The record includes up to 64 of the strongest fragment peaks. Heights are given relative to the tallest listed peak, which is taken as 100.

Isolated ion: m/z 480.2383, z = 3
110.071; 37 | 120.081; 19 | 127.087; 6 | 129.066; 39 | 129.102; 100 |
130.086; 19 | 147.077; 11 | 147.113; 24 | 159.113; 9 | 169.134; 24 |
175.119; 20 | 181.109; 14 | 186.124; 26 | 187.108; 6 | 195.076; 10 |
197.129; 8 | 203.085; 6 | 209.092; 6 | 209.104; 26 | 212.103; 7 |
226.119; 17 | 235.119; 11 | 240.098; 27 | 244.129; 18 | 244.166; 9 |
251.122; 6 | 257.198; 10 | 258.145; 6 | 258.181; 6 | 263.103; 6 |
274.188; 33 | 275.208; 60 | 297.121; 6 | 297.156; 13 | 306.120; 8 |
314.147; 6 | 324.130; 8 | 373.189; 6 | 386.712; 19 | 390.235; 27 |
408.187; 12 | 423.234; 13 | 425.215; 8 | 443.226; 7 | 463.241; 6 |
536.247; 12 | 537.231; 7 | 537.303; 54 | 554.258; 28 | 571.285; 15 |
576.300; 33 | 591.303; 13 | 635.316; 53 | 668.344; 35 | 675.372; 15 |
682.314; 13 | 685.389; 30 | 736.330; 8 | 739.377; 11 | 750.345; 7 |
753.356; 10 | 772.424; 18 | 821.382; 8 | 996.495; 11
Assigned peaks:
* 147.113 = y1
* 275.208 = y2
* 390.235 = y3
* 537.303 = y4
* 668.344 = y5
* 739.377 = y6
* 591.303 = y10++
* 443.226 = b4
* 129.102 = y1-H2O
* 130.086 = y1-NH3
* 257.198 = y2-H2O
* 258.181 = y2-NH3
* 187.108 = y3-NH3++
* 240.098 = b2-H2O
* 297.121 = b3-H2O
* 425.215 = b4-H2O
* 554.258 = b5-H2O
* 682.314 = b6-H2O
* 753.356 = b7-H2O
* 120.081 = imm(F)
Call: EQGKEQAMFDKK (prob. 0.99)
Monoisotopic mass: 1437.6922 Da | Intensity explained: 42% | Bond coverage: 8 of 11 | Organism: Homo sapiens

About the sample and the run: Species sampled: Homo sapiens. The sample: clinical group: histologically normal; time: adult; material: prostate; extract: SDS-PAGE gel protein fractionation; method: gel fractionation, LTQ Orbitrap Elite; fraction: 05. Digest: trypsin. Spectra were acquired by HCD fragmentation.